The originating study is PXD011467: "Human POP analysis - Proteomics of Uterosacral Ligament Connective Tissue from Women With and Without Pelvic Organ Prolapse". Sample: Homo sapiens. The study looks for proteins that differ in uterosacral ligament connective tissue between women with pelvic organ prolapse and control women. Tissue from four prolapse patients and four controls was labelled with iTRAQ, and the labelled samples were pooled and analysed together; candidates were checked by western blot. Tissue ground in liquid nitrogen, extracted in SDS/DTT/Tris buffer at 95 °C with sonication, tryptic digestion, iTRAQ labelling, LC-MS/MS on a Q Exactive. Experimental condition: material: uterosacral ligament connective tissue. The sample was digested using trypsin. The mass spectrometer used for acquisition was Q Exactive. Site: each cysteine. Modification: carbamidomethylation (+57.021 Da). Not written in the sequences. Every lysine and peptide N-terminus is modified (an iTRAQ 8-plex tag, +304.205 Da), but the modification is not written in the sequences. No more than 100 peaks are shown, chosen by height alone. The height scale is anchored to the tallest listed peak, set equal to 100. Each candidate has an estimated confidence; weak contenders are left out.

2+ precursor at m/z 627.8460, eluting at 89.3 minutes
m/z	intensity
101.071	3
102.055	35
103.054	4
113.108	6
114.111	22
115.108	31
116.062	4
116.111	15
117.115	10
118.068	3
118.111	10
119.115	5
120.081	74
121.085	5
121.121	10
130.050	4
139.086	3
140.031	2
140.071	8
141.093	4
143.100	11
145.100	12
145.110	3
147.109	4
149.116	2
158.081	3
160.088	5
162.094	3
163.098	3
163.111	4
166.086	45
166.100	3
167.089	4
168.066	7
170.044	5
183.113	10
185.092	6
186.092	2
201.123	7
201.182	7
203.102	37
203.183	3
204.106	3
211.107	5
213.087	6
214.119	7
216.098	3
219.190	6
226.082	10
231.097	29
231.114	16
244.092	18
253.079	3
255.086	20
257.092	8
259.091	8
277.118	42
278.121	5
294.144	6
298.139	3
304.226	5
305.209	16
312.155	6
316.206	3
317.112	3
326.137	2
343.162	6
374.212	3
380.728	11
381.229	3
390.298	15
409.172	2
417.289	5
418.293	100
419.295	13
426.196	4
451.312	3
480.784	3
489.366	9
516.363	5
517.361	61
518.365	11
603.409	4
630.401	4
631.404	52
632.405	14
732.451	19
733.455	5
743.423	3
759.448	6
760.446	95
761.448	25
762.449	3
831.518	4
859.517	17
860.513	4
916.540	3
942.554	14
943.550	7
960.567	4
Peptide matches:
  LVNEVTEF [confident, 99%]
Precursor error: -2.8 ppm; Matched intensity: 72%; Backbone bonds with an ion: 7 of 7; Protein: Albumin (ALB, P02768); Protein's organism: Homo sapiens; Order not fixed by the main ion series: none
Fragment ions: 418.293 is b1+; 760.446 is b4+; 517.361 is b2+; 631.404 is b3+; 166.086 is y1+; 277.118 is y2-H2O+; 203.102 is internal TE-CO; 102.055 is immonium E; 115.108 is reporter; 231.097 is internal TE; 761.448 is b4+ 13C; 114.111 is reporter; 732.451 is a4+; 244.092 is internal NE; 859.517 is b5+; 305.209 is tag ion; 116.111 is reporter; 390.298 is a1+; 942.554 is b6-H2O+; 632.405 is b3+ 13C; 419.295 is b1+ 13C; 518.365 is b2+ 13C; 121.121 is reporter; 183.113 is internal VT-H2O; 226.082 is internal NE-H2O; 118.111 is reporter; 117.115 is reporter; 489.366 is a2+; 201.123 is internal VT; 214.119 is internal VN; 943.550 is b6-H2O+ 13C; 113.108 is reporter; 343.162 is internal VNE; 213.087 is internal TE-H2O; 119.115 is reporter; 733.455 is a4+ 13C; 278.121 is y2-H2O+ 13C; 831.518 is a5+; 960.567 is b6+; 860.513 is b5+ 13C; 603.409 is a3+; 167.089 is y1+ 13C; 216.098 is internal NE-CO; 762.449 is b4+ 13C2; 204.106 is internal TE-CO 13C; 743.423 is b4-NH3+